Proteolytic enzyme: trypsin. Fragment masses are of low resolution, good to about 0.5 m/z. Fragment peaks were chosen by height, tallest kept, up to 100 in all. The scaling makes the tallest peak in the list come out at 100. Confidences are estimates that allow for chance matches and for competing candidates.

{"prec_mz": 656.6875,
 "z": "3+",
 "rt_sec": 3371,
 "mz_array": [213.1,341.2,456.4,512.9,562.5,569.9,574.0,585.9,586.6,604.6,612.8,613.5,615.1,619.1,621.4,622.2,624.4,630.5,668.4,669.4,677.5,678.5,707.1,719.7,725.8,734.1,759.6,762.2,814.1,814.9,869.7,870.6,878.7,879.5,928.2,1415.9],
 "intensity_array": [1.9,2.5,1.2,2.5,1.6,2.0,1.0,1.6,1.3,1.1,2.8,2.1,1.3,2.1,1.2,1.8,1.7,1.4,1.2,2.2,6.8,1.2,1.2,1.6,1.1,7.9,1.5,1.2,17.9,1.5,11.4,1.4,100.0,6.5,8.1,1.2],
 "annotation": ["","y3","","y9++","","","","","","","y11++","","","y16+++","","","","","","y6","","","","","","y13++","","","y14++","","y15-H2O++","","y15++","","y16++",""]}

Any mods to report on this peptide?
Yes, this peptide carries carbamidomethylation on C4.

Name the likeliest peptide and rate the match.
LVEC[+57.0215]LETVLNKAQEPPK (99%)

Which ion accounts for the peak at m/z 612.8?
The ion y11++ gives the peak at m/z 612.8; it corresponds to the last 11 residues (TVLNKAQEPPK), charge 2+.